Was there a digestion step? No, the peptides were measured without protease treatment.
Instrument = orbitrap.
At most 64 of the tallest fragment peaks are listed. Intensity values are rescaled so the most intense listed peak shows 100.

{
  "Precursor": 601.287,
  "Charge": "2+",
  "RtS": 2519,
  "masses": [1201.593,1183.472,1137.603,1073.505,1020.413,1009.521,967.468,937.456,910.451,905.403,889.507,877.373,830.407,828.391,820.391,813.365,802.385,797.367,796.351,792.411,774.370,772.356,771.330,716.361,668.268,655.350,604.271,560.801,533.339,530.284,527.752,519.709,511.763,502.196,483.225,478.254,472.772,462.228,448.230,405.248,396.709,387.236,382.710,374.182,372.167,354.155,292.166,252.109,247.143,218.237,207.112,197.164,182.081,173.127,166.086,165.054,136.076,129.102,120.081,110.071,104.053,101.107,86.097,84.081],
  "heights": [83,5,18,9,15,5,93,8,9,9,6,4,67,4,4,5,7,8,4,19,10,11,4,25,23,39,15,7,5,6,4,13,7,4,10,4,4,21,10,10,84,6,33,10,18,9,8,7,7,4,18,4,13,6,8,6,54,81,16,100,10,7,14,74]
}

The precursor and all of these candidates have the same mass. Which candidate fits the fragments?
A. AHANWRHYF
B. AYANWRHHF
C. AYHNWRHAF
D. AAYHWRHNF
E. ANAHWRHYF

C
A count of matched b and y ions gives 1 for A, 2 for B, 9 for C, 1 for D and 1 for E.

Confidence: near certain, 99%
Fragment annotation: {"166.09": "y1", "374.18": "y3", "530.28": "y4", "716.36": "y5", "830.41": "y6", "967.47": "y7", "372.17": "b3", "828.39": "b6", "483.23": "b7++", "354.16": "b3-H2O", "207.11": "a2", "110.07": "Imm-H", "120.08": "Imm-F", "136.08": "Imm-Y"}